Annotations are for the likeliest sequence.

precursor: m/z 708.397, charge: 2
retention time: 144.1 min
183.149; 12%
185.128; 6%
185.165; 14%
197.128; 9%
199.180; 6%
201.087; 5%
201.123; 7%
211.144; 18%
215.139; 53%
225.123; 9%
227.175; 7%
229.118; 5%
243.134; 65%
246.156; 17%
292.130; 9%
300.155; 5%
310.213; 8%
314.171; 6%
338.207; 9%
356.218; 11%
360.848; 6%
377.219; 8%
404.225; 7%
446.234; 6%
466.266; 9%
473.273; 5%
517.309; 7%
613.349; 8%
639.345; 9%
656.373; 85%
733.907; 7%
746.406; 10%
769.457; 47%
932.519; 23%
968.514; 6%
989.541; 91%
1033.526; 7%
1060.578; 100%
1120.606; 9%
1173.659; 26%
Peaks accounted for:
y10+	1060.578
y9+	989.541
y6+	656.373
b2+	243.134
a2+	215.139
y7+	769.457
y11+	1173.659
y8+	932.519
internal-LP	211.144
y2+	246.156
internal-LP-CO	183.149
b3+	356.218
b2-H2O+	225.123
y6-NH3+	639.345
b3-H2O+	338.207
internal-AGY	292.130
b5-H2O+	466.266
internal-LI	227.175
y4+	446.234
internal-LI-CO	199.180
internal-LAE	314.171
internal-IA	185.128
internal-AE	201.087
Candidates, best first:
1. ELIAGYLPLAEAR - near certain
Formula: C65H106N16O19; Explained intensity: 83%; Backbone bonds with an ion: 8 of 12; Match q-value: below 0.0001; From protein: histidine kinase (CT0195, Q8KFX5); Residues: 304-316; Taxon: Chlorobaculum tepidum; Residues the ladder does not order: E1-L2, P8-L9, A10-E11, A12-R13

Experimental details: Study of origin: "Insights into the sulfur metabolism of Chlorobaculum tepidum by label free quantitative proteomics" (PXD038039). Origin (species): Chlorobaculum tepidum TLS. Sample details: material: whole cell lysate; time: 40 hours post incubation. Protease: trypsin. The spectra were recorded with HCD fragmentation.